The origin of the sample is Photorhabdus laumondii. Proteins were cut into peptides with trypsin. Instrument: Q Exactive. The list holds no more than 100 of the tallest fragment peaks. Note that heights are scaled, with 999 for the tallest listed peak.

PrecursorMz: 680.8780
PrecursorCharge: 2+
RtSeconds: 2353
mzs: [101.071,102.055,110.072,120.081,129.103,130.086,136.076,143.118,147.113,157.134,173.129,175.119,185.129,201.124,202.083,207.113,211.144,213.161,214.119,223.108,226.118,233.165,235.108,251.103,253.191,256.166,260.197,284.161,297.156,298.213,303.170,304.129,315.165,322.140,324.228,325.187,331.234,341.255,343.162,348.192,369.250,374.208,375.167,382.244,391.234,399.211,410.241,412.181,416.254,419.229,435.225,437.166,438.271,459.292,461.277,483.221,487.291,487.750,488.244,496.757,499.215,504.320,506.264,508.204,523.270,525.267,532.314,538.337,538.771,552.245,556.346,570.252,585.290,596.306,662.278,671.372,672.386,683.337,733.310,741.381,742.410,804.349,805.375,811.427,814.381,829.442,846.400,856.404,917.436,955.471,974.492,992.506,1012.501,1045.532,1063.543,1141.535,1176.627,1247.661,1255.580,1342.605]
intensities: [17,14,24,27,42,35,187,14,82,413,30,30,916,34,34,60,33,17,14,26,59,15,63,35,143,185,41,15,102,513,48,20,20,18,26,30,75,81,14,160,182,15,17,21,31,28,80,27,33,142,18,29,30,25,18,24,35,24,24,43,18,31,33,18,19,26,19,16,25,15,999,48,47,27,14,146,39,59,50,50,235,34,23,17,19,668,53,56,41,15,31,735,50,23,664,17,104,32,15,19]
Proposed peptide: LAIAYSADPQALK
Confidence: 0.99
Modifications: none
Calculated monoisotopic mass: 1359.7398 Da
Share of listed intensity explained: 82%
Bonds covered: 12 of 12
From protein: Chaperone SurA (surA, Q7N8V5)
Location: 215-227
Organism: Photorhabdus laumondii
Observed mass: 1359.741 Da
What each peak is: imm(Q) 101.071, y1-H2O 129.103, y1-NH3 130.086, imm(Y) 136.076, y1 147.113, a2 157.134, b2 185.129, AY-CO internal 207.113, YS-CO internal 223.108, PQ internal 226.118, AY internal 235.108, YS internal 251.103, AIA internal 256.166, y2 260.197, PQA internal 297.156, b3 298.213, AYS-H2O internal 304.129, AYS internal 322.140, y3 331.234, a4 341.255, IAY internal 348.192, b4 369.250, PQAL internal 410.241, ADPQ internal 412.181, AIAY internal 419.229, IAYS internal 435.225, YSAD internal 437.166, y4 459.292, y9-H2O^2 487.750, y9-NH3^2 488.244, y9^2 496.757, a5 504.320, y10-H2O^2 523.270, b5 532.314, y5 556.346, y6 671.372, y6 isotope 672.386, y7 742.410, y8-H2O 811.427, y8 829.442, y9-H2O 974.492, y9 992.506, y10-H2O 1045.532, y10 1063.543, y11 1176.627, y12 1247.661